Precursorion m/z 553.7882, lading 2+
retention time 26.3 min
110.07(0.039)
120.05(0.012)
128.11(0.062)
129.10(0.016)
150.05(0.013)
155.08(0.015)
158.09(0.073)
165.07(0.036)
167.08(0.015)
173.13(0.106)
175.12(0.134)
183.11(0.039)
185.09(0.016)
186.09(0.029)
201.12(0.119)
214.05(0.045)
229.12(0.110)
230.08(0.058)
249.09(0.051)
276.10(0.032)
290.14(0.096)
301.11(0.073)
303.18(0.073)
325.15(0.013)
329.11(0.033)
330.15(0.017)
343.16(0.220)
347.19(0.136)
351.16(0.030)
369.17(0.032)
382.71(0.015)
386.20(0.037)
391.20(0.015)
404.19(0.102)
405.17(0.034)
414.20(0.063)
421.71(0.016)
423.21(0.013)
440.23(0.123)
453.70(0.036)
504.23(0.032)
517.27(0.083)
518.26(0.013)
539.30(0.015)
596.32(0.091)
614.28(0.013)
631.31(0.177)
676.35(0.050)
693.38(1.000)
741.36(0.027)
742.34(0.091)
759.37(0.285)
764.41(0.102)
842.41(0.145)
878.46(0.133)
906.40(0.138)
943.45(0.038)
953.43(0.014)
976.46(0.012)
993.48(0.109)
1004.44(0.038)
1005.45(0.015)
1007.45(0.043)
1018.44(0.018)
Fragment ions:
| m/z | ion |
|---|---|
| 175.12 | y1 +R |
| 303.18 | y3 +GA |
| 440.23 | y4 +H |
| 539.30 | y5 +V |
| 596.32 | y6 +G |
| 693.38 | y7 +P |
| 347.19 | y7++ |
| 764.41 | y8 +A |
| 382.71 | y8++ |
| 878.46 | y9 +N |
| 993.48 | y10 +D |
| 229.12 | b2 +ID |
| 343.16 | b3 +N |
| 414.20 | b4 +A |
| 158.09 | y1-NH3 |
| 423.21 | y4-NH3 |
| 676.35 | y7-NH3 |
| 976.46 | y10-NH3 |
| 325.15 | b3-H2O |
| 201.12 | a2 |
| 386.20 | a4 |
| 155.08 | int. PG |
| 186.09 | int. NA |
| 230.08 | int. DN |
| 301.11 | int. DNA |
| 391.20 | int. PGVH |
| 110.07 | H immonium |
Assignment: IDNAPGVHGAR
Est. probability: 0.99
PTMs: none; Elemental formula: C46H75N17O15; Monoisotopic mass: 1105.5629 Da; Mass error: -0.9 ppm; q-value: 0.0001; Source protein: Small ribosomal subunit protein uS4 (rpsD, Q9KP07); Organism: Vibrio cholerae; Neutral mass: 1105.562 Da; Order not fixed by the main ion series: G9-A10

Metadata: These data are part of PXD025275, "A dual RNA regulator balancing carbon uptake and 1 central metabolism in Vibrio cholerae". organism=Vibrio cholerae O1 biovar El Tor str. N16961. Conditions of this sample: material: cell lysate immunoprecipitate; genotype: wild type with SPA-tagged vcdP over-expression plasmid; treatment: anti-FLAG pull-down; medium: LB; time: mid-log phase. The protein sample was treated with trypsin for digestion. The spectra come from Q Exactive Plus, and fragmentation was by HCD.